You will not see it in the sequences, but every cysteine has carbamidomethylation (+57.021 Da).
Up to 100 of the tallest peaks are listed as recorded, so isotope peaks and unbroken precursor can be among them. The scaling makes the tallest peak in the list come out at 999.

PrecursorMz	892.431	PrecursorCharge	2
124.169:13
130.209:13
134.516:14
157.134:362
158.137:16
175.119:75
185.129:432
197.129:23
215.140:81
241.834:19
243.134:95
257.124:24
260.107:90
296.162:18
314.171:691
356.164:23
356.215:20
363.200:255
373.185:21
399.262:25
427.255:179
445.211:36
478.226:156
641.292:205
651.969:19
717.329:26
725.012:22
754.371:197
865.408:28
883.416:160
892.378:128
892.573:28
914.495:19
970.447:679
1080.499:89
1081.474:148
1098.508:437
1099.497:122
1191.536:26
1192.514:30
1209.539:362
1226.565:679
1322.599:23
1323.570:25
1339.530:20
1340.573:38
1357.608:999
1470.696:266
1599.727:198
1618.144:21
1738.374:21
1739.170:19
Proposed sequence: AIEIMQQSELYDTSR (99%)
Formula: C75H122N20O28S | Calculated monoisotopic mass: 1782.8458 Da | Intensity explained: 91% | Backbone bonds with an ion: 12 of 14 | Protein match: tRNA N(3)-methylcytidine methyltransferase (LOC113498656, A0A7E5W1S3) | Residues: 164-178 | Protein's organism: Trichoplusia ni
Peak identities: a2 = 157.134; a2 iso1 = 158.137; y1 = 175.119; b2 = 185.129; int. IE-28 = 215.140; int. IE = 243.134; int. QQ = 257.124; int. MQ = 260.107; b3-18 = 296.162; b3 = 314.171; y3 = 363.200; a4 = 399.262; b4 = 427.255; y4 = 478.226; y5 = 641.292; y6 = 754.371; y7-18 = 865.408; y7 = 883.416; y8 = 970.447; y9-18 = 1080.499; y9-17 = 1081.474; y9 = 1098.508; y10-17 = 1209.539; y10 = 1226.565; y11-17 = 1340.573; y11 = 1357.608; y12 = 1470.696; y13 = 1599.727

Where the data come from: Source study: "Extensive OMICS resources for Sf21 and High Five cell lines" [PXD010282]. The study covers Spodoptera frugiperda and Trichoplusia ni. Sample details: strain: High Five; material: cells; extract: tryptic peptides, high pH reversed-phase prefractionated; method: MaxQuant Andromeda peak list, HCD FTMS. Proteolytic enzyme: trypsin. These are deconvoluted peaks, so an ion of higher charge, the precursor included, can appear at its 1+ m/z.